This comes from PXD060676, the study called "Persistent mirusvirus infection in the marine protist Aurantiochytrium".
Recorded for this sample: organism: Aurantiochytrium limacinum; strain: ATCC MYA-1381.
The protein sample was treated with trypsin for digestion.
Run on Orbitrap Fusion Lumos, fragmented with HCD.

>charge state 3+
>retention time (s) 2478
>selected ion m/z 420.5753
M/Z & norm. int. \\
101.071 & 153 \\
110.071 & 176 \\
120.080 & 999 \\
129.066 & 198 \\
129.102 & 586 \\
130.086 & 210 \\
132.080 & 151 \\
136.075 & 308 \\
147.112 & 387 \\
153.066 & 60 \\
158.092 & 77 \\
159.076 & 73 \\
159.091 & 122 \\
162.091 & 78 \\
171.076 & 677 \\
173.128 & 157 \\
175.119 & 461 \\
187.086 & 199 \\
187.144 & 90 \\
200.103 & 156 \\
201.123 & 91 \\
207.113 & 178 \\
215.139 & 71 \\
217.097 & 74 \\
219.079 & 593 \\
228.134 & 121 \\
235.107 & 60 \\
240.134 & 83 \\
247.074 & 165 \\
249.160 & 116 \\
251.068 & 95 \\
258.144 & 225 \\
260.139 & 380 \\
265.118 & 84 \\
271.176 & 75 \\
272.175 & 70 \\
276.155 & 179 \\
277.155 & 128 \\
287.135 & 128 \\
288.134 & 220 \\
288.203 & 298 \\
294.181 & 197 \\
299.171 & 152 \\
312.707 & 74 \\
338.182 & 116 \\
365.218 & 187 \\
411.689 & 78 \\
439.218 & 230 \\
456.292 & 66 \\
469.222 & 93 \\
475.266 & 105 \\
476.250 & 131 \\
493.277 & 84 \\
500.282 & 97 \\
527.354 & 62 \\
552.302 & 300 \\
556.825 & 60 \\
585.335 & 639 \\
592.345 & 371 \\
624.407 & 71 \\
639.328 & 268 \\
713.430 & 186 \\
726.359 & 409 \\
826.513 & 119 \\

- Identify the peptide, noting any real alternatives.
  1) FSAQIKPAELR (confidence 0.99)

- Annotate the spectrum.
  imm. Q = 101.071; imm. F = 120.080; y1-NH3 = 158.092; y1 = 175.119; a2 = 207.113; b2-H2O = 217.097; b2 = 235.107; y2-NH3 = 271.176; int SAQ = 287.135; b3-H2O = 288.134; y2 = 288.203; y10^2+ = 556.825; y5 = 585.335; y6 = 713.430; y7 = 826.513

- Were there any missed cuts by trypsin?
  No.

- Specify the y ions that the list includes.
  y1, y2, y5, y6, y7 and y10.

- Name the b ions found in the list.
  b2.